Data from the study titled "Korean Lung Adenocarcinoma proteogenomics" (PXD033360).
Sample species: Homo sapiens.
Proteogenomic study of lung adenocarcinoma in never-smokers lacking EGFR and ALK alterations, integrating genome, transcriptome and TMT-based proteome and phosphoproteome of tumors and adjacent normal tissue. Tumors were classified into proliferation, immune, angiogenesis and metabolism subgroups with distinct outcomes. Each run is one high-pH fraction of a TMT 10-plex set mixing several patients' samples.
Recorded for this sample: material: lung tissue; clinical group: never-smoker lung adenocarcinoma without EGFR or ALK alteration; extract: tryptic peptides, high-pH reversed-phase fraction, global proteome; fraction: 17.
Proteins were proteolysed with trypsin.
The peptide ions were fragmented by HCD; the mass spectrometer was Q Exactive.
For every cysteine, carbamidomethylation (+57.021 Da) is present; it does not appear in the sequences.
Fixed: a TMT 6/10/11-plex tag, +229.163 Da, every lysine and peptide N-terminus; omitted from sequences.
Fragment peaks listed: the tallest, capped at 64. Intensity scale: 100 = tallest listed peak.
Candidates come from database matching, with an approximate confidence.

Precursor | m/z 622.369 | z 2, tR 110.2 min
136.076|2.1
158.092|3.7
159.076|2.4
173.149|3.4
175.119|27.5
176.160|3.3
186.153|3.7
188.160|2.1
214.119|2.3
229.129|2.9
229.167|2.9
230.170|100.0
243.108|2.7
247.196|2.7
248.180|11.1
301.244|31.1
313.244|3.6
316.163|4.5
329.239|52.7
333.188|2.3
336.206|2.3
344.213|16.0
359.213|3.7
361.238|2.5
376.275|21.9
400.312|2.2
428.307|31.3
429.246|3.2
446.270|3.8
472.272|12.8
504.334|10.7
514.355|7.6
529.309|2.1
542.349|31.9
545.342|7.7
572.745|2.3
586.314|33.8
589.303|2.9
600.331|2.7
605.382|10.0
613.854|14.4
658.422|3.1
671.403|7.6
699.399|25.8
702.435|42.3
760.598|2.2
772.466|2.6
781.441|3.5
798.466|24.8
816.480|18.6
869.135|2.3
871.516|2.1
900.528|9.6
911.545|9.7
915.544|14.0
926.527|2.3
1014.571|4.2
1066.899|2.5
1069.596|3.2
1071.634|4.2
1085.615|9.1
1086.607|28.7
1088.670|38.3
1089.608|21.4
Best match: NQNIVLSAR
Posterior probability: 0.99
Mods: only the fixed ones; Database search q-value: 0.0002; Protein match: NBAS subunit of NRZ tethering complex (NBAS, A2RRP1)
Annotated peaks: 175.119: y(1)+, 333.188: y(3)+, 446.270: y(4)+, 545.342: y(5)+, 658.422: y(6)+, 772.466: y(7)+, 900.528: y(8)+, 344.213: b(1)+, 472.272: b(2)+, 586.314: b(3)+, 699.399: b(4)+, 798.466: b(5)+, 911.545: b(6)+, 158.092: y(1)-NH3+, 229.129: y(2)-NH3+, 316.163: y(3)-NH3+, 429.246: y(4)-NH3+, 781.441: b(5)-NH3+, 671.403: a(4)+, 613.854: precursor-NH3++, 230.170: cleaved tag